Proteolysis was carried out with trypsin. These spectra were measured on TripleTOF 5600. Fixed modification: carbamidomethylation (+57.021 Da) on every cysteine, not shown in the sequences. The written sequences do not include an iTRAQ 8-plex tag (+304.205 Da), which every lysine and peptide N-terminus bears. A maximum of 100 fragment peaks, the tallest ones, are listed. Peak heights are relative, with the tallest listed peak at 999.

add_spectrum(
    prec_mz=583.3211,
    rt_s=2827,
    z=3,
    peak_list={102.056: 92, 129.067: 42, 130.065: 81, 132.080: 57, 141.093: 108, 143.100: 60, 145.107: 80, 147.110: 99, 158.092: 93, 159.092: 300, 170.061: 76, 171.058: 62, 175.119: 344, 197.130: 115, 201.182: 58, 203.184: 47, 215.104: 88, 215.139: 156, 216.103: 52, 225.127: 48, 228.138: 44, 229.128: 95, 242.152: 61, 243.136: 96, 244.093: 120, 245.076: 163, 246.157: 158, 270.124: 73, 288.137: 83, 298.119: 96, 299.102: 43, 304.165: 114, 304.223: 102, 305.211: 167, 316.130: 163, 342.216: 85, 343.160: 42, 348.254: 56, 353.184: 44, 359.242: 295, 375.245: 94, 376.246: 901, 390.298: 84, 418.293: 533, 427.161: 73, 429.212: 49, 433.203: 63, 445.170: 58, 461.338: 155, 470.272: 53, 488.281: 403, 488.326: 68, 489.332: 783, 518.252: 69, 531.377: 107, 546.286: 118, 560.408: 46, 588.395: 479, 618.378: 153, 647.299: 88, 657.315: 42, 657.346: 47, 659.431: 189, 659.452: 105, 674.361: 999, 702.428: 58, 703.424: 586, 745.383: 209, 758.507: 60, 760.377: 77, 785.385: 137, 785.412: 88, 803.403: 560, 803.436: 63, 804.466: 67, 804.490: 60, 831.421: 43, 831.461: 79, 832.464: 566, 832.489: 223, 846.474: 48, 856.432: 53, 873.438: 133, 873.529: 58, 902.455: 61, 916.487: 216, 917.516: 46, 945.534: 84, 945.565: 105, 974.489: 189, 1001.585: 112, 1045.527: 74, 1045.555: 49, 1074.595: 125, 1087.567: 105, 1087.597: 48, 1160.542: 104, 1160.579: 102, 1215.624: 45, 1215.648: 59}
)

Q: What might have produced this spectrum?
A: {"ALVDELEWEIAR": "99%"}

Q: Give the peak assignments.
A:
175.12	y1+
246.16	y2+
359.24	y3+
488.28	y4+
674.36	y5+
803.40	y6+
916.49	y7+
1045.53	y8+
1160.54	y9+
376.25	b1+
489.33	b2+
588.40	b3+
703.42	b4+
832.46	b5+
945.57	b6+
1074.60	b7+
158.09	y1-NH3+
229.13	y2-NH3+
342.22	y3-NH3+
470.27	y4-H2O+
657.35	y5-NH3+
785.39	y6-H2O+
348.25	a1+
461.34	a2+
560.41	a3+
215.10	int. VD
245.08	int. DE
298.12	int. EW-H2O
316.13	int. EW
427.16	int. EWE-H2O
429.21	int. LEW
445.17	int. EWE
102.06	imm(E)
159.09	imm(W)
305.21	tag ion
Probably mixed in: IIGAVDQIQLTQAQLEER [z=4] - y3+ 433.20, b2+ 531.38, y4+ 546.29, y6+ 745.38, b5+ 758.51, y7+ 873.44, b6+ 873.53, y8+ 974.49, b7+ 1001.59, y9+ 1087.57, y10+ 1215.62